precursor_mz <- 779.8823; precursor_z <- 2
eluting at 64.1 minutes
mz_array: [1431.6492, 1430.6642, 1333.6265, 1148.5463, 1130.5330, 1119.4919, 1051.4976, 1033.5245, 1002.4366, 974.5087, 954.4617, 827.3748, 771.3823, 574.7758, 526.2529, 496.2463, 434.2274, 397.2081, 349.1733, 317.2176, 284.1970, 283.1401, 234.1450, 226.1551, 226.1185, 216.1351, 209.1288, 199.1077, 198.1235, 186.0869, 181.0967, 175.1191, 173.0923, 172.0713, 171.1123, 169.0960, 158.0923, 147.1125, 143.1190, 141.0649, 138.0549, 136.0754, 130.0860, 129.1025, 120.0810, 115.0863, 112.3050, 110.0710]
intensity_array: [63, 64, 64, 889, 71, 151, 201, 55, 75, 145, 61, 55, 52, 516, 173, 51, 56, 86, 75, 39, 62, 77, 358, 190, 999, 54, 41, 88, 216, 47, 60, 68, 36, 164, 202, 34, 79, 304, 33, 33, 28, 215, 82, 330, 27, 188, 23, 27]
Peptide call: KPTIEYTAEEYSK - 0.99
PTMs: none
Share of listed intensity explained: 32%
Cleavages seen: 8 of 12
Precursor neutral mass: 1557.750 Da
Residues the ladder does not order: T3-I4, E5-Y6, T7-E9
Annotated peaks: 129.1025 [y1-H2O] | 130.0860 [y1-NH3] | 136.0754 [Y immonium] | 147.1125 [y1] | 209.1288 [b2-NH3] | 216.1351 [y2-H2O] | 226.1551 [b2] | 234.1450 [y2] | 397.2081 [y3] | 526.2529 [y4] | 771.3823 [p-NH3++] | 827.3748 [y7] | 1033.5245 [b9] | 1119.4919 [y9] | 1333.6265 [y11] | 1430.6642 [y12]

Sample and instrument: Organism: Glycine max. Recorded for this sample: material: leaf; setting: growth chamber, vermiculite; time: 28 days after planting. The digesting enzyme was trypsin. Data acquired on Q Exactive HF.